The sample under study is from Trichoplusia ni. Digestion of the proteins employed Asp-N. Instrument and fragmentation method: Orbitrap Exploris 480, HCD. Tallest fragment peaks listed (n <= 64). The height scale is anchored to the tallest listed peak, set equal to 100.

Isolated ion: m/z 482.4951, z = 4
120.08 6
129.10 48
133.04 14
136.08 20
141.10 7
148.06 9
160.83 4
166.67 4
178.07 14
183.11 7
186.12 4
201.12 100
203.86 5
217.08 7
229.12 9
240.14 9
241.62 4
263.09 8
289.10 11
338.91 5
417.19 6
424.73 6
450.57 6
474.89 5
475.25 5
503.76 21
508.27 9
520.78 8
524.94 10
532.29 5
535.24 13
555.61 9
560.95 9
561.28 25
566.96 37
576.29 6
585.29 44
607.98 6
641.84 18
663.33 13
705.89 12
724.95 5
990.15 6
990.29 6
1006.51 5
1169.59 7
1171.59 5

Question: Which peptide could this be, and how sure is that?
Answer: DLC(cam)QKIYGTGKKGKSDE (prob. 0.99)

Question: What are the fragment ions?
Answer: [(133.04, "C(cam) immonium"), (136.08, "Y immonium"), (148.06, "y1"), (186.12, "int. GK"), (201.12, "a2"), (229.12, "b2"), (263.09, "y2"), (289.10, "int. C(cam)Q"), (417.19, "int. C(cam)QK"), (424.73, "y8 2+"), (475.25, "y9 2+"), (503.76, "y10 2+"), (535.24, "y5"), (566.96, "y15 3+"), (576.29, "y11-H2O 2+"), (585.29, "y11 2+"), (641.84, "y12 2+"), (663.33, "y6"), (705.89, "y13 2+"), (1006.51, "y10"), (1169.59, "y11")]

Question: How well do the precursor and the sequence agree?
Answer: We calculate m/z 482.4952, so the error is -0.2 ppm.